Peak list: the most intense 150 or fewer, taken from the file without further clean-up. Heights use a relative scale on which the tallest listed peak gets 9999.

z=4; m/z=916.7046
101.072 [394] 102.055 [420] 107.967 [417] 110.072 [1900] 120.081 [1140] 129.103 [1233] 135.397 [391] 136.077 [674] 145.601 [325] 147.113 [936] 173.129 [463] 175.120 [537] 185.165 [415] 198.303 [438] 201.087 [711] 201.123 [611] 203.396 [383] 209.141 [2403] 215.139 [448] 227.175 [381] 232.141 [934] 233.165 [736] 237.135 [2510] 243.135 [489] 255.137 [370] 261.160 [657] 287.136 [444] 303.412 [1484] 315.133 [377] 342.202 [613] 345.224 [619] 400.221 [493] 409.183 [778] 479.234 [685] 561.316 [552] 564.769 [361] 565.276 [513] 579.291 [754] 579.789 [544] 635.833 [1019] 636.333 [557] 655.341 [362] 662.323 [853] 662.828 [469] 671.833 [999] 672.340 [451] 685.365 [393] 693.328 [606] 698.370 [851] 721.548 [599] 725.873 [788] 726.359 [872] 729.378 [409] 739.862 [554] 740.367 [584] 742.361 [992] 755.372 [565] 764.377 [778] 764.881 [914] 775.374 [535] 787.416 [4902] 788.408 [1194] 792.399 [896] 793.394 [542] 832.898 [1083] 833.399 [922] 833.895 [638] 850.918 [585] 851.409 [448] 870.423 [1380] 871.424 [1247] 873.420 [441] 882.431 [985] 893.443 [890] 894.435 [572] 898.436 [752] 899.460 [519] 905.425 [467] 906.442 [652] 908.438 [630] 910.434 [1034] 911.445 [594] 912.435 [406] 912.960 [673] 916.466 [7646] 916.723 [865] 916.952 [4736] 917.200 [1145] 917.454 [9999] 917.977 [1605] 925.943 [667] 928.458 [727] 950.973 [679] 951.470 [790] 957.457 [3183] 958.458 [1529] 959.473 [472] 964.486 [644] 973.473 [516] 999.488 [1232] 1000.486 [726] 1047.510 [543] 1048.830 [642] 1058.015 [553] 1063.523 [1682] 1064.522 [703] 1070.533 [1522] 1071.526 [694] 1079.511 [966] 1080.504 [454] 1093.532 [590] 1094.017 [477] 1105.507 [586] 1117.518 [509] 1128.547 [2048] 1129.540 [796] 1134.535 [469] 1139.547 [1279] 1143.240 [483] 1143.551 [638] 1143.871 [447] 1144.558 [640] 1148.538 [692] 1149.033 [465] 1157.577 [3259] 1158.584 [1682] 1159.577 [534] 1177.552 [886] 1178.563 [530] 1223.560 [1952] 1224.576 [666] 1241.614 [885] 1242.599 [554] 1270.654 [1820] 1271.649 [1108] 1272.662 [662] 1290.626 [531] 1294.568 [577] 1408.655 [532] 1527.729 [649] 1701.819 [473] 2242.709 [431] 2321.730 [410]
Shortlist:
1. HVGDLGNVTADKDGVADVSIEDSVISLSGDHCIIGR | 0.99
Mods: none
Bonds covered: 25 of 35
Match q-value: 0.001
Measured neutral mass: 3662.789 Da
Interpreted peaks: imm. E 102.055; imm. H 110.072; VT-CO internal 173.129; y(1) 175.120; VT internal 201.123; a(2) 209.141; IE-CO internal 215.139; II internal 227.175; y(2) 232.141; b(2) 237.135; IE internal 243.135; y(3) 345.224; KDGV internal 400.221; b(4) 409.183; y(9)^2+ 479.234; y(5) 561.316; b(6) 579.291; y(12)^2+ 635.833; y(12)^2+ 13C 636.333; y(13)^2+ 685.365; b(7) 693.328; y(6) 698.370; b(15)^2+ 739.862; b(15)^2+ 13C 740.367; b(16)^2+ 775.374; b(8) 792.399; b(17)^2+ 832.898; b(17)^2+ 13C 833.399; b(17)^2+ 13C2 833.895; y(16)^2+ 850.918; y(8) 870.423; y(8) 13C 871.424; b(18)-H2O^2+ 873.420; b(18)^2+ 882.431; b(9) 893.443; parent-NH3^4+ 912.435; b(19)^2+ 925.943; y(18)^2+ 950.973; y(18)^2+ 13C 951.470; y(9) 957.457; y(9) 13C 958.458; b(10) 964.486; b(20)-H2O^2+ 973.473; y(20)^2+ 1058.015; y(10) 1070.533; b(11) 1079.511; y(21)^2+ 1093.532; y(11)-H2O 1139.547; y(34)^3+ 1143.240; y(11) 1157.577; y(11) 13C 1158.584; y(12) 1270.654; y(12) 13C 1271.649; y(12) 13C2 1272.662

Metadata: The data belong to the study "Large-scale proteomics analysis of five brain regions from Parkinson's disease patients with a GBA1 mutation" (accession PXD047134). The origin of the sample is Homo sapiens. The protein sample was treated with trypsin for digestion. Instrument used: Q Exactive HF. Fragmentation used: HCD.